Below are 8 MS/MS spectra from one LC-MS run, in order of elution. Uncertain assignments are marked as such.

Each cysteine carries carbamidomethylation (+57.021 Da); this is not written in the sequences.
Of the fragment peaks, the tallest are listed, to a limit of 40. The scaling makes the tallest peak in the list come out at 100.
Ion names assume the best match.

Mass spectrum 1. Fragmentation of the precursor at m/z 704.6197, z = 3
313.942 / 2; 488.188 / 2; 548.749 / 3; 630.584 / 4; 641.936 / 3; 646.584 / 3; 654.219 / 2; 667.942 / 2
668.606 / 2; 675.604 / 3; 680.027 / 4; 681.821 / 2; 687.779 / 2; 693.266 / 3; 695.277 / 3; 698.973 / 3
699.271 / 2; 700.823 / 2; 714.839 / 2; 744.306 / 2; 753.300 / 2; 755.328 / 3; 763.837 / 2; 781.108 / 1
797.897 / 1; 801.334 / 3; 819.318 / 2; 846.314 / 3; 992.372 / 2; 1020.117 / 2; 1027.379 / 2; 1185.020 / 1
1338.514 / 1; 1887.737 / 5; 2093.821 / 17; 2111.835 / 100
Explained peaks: 675.604 y16^3, 744.306 y6, 753.300 b12^2, 846.314 b14^2, 1887.737 y15, 2111.835 p
Interpretation: SHTGEKPY[Phospho]VCEHEGCNK
Confidence: 0.85
Competing matches: none in contention
Molecular formula: C83H127N26O33PS2
Calculated monoisotopic mass: 2110.8238 Da

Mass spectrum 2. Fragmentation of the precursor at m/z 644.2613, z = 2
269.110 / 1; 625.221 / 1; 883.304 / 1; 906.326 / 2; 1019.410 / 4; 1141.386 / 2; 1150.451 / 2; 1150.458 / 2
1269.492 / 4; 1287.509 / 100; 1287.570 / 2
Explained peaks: 269.110 b2, 625.221 b4, 883.304 b6, 906.326 y7, 1019.410 y8, 1150.451 y9, 1287.509 p
Interpretation: HMIY[Phospho]EESGNK
Confidence: 0.90
Competing matches: none in contention
Molecular formula: C51H79N14O21PS
Calculated monoisotopic mass: 1286.5003 Da

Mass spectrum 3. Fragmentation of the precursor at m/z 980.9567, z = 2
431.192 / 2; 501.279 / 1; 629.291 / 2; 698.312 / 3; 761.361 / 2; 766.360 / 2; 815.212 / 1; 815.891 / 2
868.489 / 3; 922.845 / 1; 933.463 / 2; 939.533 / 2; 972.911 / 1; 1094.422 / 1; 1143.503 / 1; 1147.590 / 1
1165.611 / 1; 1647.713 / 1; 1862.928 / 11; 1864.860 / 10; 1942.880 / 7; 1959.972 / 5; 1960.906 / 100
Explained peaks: 629.291 b6, 698.312 b7-H3PO4, 766.360 y14^2, 815.891 y15^2, 868.489 y8, 939.533 y9, 1147.590 y11-H2O, 1165.611 y11, 1960.906 p
Interpretation: NTDVAQS[Phospho]PEAPKQEAPAK
Confidence: 0.90
Competing matches: none in contention
Molecular formula: C79H130N23O33P
Calculated monoisotopic mass: 1959.8939 Da

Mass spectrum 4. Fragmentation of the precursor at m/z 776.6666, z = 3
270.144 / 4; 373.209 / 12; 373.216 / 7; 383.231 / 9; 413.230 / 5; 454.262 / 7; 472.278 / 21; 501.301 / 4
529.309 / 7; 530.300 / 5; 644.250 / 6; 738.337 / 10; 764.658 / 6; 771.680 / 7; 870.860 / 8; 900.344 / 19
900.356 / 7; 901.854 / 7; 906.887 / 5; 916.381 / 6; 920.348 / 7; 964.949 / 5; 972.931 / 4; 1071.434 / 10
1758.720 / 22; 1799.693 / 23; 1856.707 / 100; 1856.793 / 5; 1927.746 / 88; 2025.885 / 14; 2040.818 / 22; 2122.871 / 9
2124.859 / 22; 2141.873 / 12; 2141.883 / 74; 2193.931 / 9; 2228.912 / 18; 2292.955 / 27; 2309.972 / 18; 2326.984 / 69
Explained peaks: 270.144 b3-H2O, 373.209 y3, 383.231 b4-H2O, 454.262 b5-H2O, 472.278 b5, 501.301 y4, 900.344 y15^2, 920.348 y16-NH3^2, 1071.434 y19^2, 1758.720 y16-H3PO4, 1799.693 y15, 1856.707 y16, 1927.746 y17, 2040.818 y18, 2124.859 y19-NH3, 2141.873 y19, 2228.912 y20
Interpretation: VSTLAGPSSDDENEEES[Phospho]KPEK
Confidence: 0.70
Competing matches: VSTLAGPSS[Phospho]DDENEEESKPEK (confidence 0.10); VSTLAGPS[Phospho]SDDENEEESKPEK (confidence 0.10)
These differ only in where the modification sits.

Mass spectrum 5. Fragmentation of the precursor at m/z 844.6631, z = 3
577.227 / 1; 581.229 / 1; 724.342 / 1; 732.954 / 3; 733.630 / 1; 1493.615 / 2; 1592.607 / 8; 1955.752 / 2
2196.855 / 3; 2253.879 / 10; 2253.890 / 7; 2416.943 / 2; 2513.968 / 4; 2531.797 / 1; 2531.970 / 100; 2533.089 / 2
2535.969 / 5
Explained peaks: 577.227 b6, 581.229 y10^2, 724.342 y7, 732.954 y20^3, 1955.752 y17, 2196.855 y20, 2253.879 y21, 2416.943 y22, 2531.970 p
Interpretation: DYGPGSYGGMDRDY[Phospho]GHGSYGGQR
Confidence: 0.75
Competing matches: DYGPGSY[Phospho]GGMDRDYGHGSYGGQR (confidence 0.10)
These differ only in where the modification sits.

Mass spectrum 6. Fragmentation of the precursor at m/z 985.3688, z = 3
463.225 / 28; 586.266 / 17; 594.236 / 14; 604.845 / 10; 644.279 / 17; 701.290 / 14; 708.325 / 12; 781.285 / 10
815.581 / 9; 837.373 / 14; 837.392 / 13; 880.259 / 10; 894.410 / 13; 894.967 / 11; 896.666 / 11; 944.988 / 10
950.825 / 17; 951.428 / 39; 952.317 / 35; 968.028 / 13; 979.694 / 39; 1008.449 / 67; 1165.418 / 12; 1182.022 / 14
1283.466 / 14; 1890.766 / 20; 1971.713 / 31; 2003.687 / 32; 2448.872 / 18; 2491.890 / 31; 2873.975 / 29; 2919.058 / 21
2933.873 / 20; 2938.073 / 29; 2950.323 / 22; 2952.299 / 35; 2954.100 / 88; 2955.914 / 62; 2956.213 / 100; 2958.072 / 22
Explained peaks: 463.225 y5, 586.266 y13^2, 837.392 y9, 894.410 y10, 951.428 y11, 979.694 p-NH3^3, 1008.449 y12, 2003.687 b22, 2491.890 b28, 2954.100 p
Interpretation: GGGGY[Phospho]GGSGDGYNGFGNDGGYGGGGPGYSGGSR
Confidence: 0.25
Competing matches: GGGGYGGSGDGY[Phospho]NGFGNDGGYGGGGPGYSGGSR (confidence 0.20); GGGGYGGSGDGYNGFGNDGGY[Phospho]GGGGPGYSGGSR (confidence 0.10); GGGGYGGS[Phospho]GDGYNGFGNDGGYGGGGPGYSGGSR (confidence 0.05)
These differ only in where the modification sits.

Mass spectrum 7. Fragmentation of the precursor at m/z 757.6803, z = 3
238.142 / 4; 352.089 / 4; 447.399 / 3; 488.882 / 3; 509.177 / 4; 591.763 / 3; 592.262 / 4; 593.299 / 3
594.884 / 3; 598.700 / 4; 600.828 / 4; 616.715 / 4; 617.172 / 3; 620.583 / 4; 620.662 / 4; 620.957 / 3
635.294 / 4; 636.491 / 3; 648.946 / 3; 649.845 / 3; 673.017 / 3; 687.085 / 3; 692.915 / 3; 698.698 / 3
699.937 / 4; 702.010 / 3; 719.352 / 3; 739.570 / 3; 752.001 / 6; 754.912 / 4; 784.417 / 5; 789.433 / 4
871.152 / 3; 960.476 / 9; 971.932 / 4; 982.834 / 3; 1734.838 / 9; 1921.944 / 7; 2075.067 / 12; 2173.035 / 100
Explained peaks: 238.142 y4^2, 352.089 b3, 591.763 y10^2, 592.262 y10^2 13C, 593.299 y11-H3PO4^2, 649.845 y12-H3PO4^2, 702.010 y21^3, 752.001 p-NH3^3, 754.912 y14-H3PO4^2, 960.476 y19^2, 1734.838 y16
Interpretation: S[Phospho]PSGGAAGPLLTPSQS[Phospho]LDGSRR
Confidence: 0.35
Competing matches: S[Phospho]PSGGAAGPLLTPS[Phospho]QSLDGSRR (confidence 0.25); S[Phospho]PSGGAAGPLLTPSQSLDGS[Phospho]RR (confidence 0.15)
These differ only in where the modification sits.

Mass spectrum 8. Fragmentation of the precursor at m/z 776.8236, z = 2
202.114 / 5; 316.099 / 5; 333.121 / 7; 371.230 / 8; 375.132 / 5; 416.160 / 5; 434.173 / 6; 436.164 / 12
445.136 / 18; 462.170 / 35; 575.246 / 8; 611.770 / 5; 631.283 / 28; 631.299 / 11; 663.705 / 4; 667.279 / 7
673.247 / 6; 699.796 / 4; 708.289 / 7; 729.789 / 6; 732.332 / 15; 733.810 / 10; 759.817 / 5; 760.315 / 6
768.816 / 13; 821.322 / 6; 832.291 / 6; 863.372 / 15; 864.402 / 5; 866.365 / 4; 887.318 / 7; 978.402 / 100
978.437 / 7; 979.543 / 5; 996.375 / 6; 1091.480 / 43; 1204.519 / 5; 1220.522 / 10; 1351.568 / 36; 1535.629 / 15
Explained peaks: 316.099 b3-NH3, 333.121 b3, 371.230 y3-NH3, 375.132 int. NME, 434.173 a4, 445.136 b4-NH3, 462.170 b4, 575.246 b5, 631.283 y4, 667.279 y10-H2O^2, 673.247 b6-NH3, 732.332 y5, 821.322 b7, 863.372 y6, 978.402 y7, 1091.480 y8, 1220.522 y9, 1351.568 y10
Interpretation: SNMEIDMTY[Phospho]QLK
Confidence: 0.99
Competing matches: none in contention
Molecular formula: C62H102N15O25PS2
Calculated monoisotopic mass: 1551.6350 Da

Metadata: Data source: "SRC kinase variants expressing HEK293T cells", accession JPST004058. Material from Homo sapiens was analysed. Sample conditions: strain: HEK293T; material: cell lysate; extract: TiO2 phosphopeptide enrichment. Digestion enzyme: trypsin.